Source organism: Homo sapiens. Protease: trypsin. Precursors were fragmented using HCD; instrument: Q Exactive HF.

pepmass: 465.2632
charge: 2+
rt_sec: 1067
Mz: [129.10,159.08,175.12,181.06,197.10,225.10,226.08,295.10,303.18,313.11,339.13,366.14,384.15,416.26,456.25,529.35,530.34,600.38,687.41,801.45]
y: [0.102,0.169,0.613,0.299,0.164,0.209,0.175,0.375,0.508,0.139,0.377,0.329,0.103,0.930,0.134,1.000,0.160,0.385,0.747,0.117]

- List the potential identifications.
  QNSALLQR (0.99)

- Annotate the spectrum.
  159.08 = SA internal; 175.12 = y1; 225.10 = b2-H2O; 226.08 = b2-NH3; 303.18 = y2; 313.11 = b3-NH3; 384.15 = b4-NH3; 416.26 = y3; 456.25 = prec-H2O^2+; 529.35 = y4; 600.38 = y5; 687.41 = y6; 801.45 = y7

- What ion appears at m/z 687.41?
  Ion: y6. m/z: 687.41. Corresponds to the last 6 residues (SALLQR), charge 1+.

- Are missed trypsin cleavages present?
  None.